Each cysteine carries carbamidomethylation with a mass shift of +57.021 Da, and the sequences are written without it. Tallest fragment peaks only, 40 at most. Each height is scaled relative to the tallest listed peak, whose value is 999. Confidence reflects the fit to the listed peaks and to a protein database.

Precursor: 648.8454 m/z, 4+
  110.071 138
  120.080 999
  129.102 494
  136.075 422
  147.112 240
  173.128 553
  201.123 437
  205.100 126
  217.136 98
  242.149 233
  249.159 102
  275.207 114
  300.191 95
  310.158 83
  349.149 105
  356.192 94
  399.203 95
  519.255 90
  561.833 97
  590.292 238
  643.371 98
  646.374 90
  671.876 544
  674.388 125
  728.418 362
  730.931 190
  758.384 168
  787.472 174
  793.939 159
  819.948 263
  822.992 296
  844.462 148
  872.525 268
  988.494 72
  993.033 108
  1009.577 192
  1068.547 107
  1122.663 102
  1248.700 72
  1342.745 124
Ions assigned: y1 +K = 147.11, y2 +K = 275.21, y8 = 1009.58, y9 +L = 1122.66, y9^2+ = 561.83, y10^2+ +Y = 643.37, y11 +G = 1342.75, y11^2+ = 671.88, y12^2+ +L = 728.42, y13^2+ +M = 793.94, y14^2+ +T = 844.46, b2 +IQ = 242.15, b3 +N = 356.19, b4 +Y = 519.26, b5 +A = 590.29, b7 +PA = 758.38, y1-18 = 129.10, y17-18^2+ = 993.03, b9-18 = 988.49, internal NYA = 349.15, imm(H) = 110.07, imm(F) = 120.08, imm(Y) = 136.08
Assignment: IQNYAPAFTMLGYLNEHLQLKK (99%)
PTMs: none; Formula: C120H186N30O32S; Calculated mass: 2591.3570 Da; Bonds covered: 14 of 21; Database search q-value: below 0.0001; Protein match: Superkiller complex protein 3 (SKIC3, Q6PGP7); Position in protein: 976-997; Observed mass: 2591.352 Da; Order not shown by the fragments: I1-Q2, P6-A7, N15-L20

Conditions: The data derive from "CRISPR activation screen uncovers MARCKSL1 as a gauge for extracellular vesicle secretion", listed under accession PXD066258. Material from Homo sapiens was analysed. The study asks how cells balance plasma membrane budding and late endosome fusion in extracellular vesicle release, following up a CRISPRa screen that identified MARCKSL1 as a regulator of CD63 surface display. These runs are gel bands from TurboID proximity biotinylation pull-downs used to find MARCKSL1 interaction partners in human cells. The enzyme used for digestion was trypsin. Which fragmentation method? HCD.